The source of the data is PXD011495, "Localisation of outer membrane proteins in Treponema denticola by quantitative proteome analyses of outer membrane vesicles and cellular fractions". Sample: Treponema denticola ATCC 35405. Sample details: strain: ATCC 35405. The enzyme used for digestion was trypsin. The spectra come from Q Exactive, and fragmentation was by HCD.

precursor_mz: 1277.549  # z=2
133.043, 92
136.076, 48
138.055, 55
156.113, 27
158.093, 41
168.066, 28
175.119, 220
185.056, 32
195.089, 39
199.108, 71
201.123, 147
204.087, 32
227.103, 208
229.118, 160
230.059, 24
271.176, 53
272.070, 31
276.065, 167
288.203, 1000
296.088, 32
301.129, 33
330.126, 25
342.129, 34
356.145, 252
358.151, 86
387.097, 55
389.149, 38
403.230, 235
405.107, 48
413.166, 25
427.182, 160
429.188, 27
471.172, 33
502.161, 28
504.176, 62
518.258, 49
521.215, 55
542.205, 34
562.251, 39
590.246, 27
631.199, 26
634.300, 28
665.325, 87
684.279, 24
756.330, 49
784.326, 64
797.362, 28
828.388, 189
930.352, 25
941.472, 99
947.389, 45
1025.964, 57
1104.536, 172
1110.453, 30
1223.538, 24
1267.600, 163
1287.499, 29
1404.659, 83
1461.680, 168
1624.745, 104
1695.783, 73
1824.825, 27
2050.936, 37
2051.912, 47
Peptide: VEC(cam)DPEEAYGHYYIYFDDLR (confident)
Modified residues: carbamidomethylation on C3; Share of listed intensity explained: 87%; Bonds covered: 17 of 19; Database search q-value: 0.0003; Protein match: Flagellar filament outer layer protein FlaA, putative (TDE_1409, Q73MU8); Residues: 207-226; Species: Treponema denticola
Assigned peaks:
288.203 y(2)
356.145 int PEE
403.230 y(3)
175.119 y(1)
227.103 int PE
828.388 y(6)
1104.536 y(8)
1461.680 y(11)
276.065 int C(cam)D
1267.600 y(9)
229.118 b(2)
427.182 int PEEA
201.123 a(2)
1624.745 y(12)
941.472 y(7)
133.043 immonium C(cam)
665.325 y(5)
358.151 int YGH
1404.659 y(10)
1695.783 y(13)
199.108 int PE-CO
504.176 b(4)
1025.964 y(16)^2
387.097 int EC(cam)D-H2O
521.215 int YGHY
271.176 y(2)-NH3
518.258 y(4)
136.076 immonium Y
405.107 int EC(cam)D
158.093 y(1)-NH3
195.089 int GH
389.149 b(3)
2050.936 y(16)
342.129 int DPE
471.172 int DPEE
301.129 int HY
1287.499 b(11)
502.161 int EC(cam)DP
590.246 int PEEAY
429.188 int AYGH
1824.825 y(14)
930.352 b(8)